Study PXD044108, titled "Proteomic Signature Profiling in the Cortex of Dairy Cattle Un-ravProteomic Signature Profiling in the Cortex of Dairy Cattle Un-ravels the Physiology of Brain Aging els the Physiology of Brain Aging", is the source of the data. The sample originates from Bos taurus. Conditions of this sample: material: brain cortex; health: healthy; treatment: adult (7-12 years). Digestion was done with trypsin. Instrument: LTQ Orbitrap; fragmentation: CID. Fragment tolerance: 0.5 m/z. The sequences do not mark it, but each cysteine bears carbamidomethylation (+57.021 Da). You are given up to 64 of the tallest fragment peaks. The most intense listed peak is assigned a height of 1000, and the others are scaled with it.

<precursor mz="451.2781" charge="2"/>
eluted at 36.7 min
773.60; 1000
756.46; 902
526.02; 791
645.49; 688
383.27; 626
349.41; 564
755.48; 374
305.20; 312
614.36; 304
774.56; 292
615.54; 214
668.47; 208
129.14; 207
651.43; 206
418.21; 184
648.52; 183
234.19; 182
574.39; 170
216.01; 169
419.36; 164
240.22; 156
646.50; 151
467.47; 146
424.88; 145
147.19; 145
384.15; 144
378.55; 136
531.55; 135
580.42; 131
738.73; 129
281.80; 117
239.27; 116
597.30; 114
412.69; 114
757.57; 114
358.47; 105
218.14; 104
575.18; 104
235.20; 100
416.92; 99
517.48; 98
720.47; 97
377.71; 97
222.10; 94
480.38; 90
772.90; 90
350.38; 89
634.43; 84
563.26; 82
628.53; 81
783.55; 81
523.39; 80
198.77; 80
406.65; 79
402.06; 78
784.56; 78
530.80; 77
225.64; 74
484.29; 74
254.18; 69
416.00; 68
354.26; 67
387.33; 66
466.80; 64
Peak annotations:
mz,ion
147.19,y(1) +K
234.19,y(2) +S
305.20,y(3) +A
418.21,y(4) +L
645.49,y(6) +NL
773.60,y(7) +Q
387.33,y(7)²⁺
484.29,b(4)
668.47,b(6) +LA
755.48,b(7) +S
129.14,y(1)-H2O
756.46,y(7)-NH3
239.27,b(2)-H2O
240.22,b(2)-NH3
354.26,b(3)-NH3
580.42,b(5)-NH3
651.43,b(6)-NH3
646.50,y(6) isotope
757.57,y(7)-NH3 isotope
774.56,y(7) isotope
Leading candidate: KQNLLASK (confidence 0.99)
Mods: none | Elemental formula: C39H72N12O12 | Calculated mass: 900.5393 Da | Mass error: +2.6 ppm